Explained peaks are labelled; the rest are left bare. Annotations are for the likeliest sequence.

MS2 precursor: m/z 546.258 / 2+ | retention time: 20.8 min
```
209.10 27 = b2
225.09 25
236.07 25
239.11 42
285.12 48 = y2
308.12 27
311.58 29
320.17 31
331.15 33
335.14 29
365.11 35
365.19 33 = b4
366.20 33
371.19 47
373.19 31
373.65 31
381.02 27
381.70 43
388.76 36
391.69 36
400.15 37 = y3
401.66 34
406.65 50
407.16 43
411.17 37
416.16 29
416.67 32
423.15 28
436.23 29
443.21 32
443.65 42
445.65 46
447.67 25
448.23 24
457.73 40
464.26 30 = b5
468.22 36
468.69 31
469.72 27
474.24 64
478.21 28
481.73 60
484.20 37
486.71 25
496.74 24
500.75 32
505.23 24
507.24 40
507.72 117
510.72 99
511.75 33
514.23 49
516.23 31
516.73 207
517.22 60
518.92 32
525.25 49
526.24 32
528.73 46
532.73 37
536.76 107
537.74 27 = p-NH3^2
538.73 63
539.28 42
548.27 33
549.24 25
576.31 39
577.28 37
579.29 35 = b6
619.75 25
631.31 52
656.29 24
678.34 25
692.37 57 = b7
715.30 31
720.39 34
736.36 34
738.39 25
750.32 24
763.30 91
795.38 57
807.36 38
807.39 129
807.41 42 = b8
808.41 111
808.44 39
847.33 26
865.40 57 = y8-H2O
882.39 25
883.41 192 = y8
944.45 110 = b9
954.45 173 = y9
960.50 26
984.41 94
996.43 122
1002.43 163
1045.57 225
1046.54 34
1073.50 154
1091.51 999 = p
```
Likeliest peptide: HAGVVDLDHE (0.90)
Modified residues: none; Chemical formula: C46H70N14O17; Share of listed intensity explained: 31%; Bond coverage: 8 of 9; From protein: 2'-deoxycytidine 5'-triphosphate deaminase (CCNA_02320, A0A0H3C8S3); Precursor neutral mass: 1090.501 Da

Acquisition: Taxon: Caulobacter vibrioides NA1000. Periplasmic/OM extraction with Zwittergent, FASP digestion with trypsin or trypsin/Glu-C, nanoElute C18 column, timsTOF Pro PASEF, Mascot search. Recorded for this sample: strain: NA1000; medium: PYE. Cleaved with trypsin. MS/MS acquired on timsTOF Pro.